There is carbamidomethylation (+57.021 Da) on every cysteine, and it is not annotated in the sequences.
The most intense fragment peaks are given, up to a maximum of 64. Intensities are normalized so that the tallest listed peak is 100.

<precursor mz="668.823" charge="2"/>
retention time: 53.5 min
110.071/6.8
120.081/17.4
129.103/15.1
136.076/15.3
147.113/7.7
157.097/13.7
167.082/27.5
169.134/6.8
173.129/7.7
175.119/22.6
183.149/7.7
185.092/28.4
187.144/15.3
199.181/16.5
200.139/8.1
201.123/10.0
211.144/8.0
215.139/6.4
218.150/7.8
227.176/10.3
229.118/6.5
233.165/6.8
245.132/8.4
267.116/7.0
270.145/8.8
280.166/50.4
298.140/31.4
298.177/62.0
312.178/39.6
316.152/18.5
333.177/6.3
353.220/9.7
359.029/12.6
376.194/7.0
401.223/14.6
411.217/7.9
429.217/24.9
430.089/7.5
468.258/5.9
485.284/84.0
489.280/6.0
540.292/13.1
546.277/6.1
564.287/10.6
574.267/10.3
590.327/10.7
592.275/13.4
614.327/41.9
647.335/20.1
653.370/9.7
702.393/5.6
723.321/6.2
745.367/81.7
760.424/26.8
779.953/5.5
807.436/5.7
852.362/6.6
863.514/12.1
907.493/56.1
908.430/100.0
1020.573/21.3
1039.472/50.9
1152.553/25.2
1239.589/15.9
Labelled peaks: immonium Y 136.076 | a(2) 157.097 | b(2)-H2O 167.082 | int. SL-CO 173.129 | y(1) 175.119 | b(2) 185.092 | int. SL 201.123 | int. LM 245.132 | b(3)-H2O 280.166 | b(3) 298.177 | a(4) 401.223 | b(4) 429.217 | y(4)-NH3 468.258 | y(4) 485.284 | a(5) 564.287 | b(5)-H2O 574.267 | b(5) 592.275 | y(5) 614.327 | b(6) 723.321 | y(6) 745.367 | b(7) 852.362 | y(7) 908.430 | y(8) 1039.472 | y(9) 1152.553 | y(10) 1239.589
Peptide call: PSLMYMEPNVR (0.99)
PTMs: none; Monoisotopic mass: 1335.6315 Da; Share of listed intensity explained: 60%; Bonds covered: 8 of 10; Protein match: Hydroperoxide isomerase ALOXE3 (ALOXE3, Q9BYJ1); Position in protein: 201-211; Measured neutral mass: 1335.631 Da; Order taken from the database: P8-V10

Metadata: Sample source (organism): Homo sapiens. Fragmentation was carried out by HCD.